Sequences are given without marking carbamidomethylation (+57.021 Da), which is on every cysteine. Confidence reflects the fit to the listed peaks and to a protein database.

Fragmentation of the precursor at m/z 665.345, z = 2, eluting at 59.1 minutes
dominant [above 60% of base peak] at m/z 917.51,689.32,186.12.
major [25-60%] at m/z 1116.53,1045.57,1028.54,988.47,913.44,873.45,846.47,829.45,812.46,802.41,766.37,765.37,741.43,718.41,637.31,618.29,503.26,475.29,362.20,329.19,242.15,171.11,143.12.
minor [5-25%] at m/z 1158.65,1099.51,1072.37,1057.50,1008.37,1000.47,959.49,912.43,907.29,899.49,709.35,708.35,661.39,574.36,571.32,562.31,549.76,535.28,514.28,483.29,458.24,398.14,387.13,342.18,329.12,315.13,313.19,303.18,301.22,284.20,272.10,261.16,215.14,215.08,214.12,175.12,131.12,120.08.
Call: IEQM(+15.99)AGLLEPGR, 90%
Modified residues: oxidation on M4; Molecular formula: C56H96N16O19S; Theoretical neutral mass: 1328.6758 Da; Intensity explained: 12%; Bond coverage: 7 of 11; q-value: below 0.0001; Protein: Probable fatty acid synthase Fas (Fatty acid synthetase) (fas, P95029); Observed mass: 1328.675 Da
Peak identities: 175.12 y1; 215.14 a2; 329.19 y3; 458.24 y4; 535.28 y10-H2O 2+; 571.32 y5; 741.43 y7; 812.46 y8; 959.49 y9
Another precursor seems to contribute: AVLQAQGSVLTNK [z=2] - 171.11 b2; 261.16 y2; 284.20 b3; 362.20 y3; 475.29 y4; 483.29 b5; 574.36 y5; 661.39 y6; 718.41 y7; 846.47 y8; 917.51 y9; 1045.57 y10; 1158.65 y11

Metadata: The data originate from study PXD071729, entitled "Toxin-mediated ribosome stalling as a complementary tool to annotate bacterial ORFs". The sample under study is from Mycobacterium tuberculosis H37Rv. Proteins were cut into peptides with trypsin. Measurements were performed with Orbitrap Eclipse as the instrument.